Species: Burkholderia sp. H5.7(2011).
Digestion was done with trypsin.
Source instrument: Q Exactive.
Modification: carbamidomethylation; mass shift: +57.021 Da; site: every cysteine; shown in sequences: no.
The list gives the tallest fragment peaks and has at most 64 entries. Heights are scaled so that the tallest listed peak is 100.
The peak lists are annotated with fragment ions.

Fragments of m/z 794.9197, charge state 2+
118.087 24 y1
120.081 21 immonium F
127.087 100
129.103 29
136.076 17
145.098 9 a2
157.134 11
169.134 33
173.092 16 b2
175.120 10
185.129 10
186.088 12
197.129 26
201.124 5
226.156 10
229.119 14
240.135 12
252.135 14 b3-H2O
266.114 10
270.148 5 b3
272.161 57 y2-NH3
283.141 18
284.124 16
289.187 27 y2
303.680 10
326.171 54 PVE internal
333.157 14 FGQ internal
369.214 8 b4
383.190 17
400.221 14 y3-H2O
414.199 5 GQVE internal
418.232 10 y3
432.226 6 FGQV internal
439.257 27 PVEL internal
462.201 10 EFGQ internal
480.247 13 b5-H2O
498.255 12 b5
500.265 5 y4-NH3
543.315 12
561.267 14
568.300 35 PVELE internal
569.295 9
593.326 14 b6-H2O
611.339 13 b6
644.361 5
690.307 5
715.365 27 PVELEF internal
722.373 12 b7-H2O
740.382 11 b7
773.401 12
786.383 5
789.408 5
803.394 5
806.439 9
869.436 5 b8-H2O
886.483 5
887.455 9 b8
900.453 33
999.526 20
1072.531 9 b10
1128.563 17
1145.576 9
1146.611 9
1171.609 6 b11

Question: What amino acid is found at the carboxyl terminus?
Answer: Residue: valine (V).

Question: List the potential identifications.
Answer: {"ATPVELEFGQVEK(carb)V": "good"}

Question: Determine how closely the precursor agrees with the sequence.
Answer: Compared with the calculated m/z (794.9145), the error amounts to +6.5 ppm.

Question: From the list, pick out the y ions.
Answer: y1, y2 and y3.

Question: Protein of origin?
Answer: Transcription termination/antitermination protein NusG (nusG, A0ABD6PVR9, Burkholderia ubonensis), residues 172 to 185.

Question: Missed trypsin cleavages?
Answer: It has none.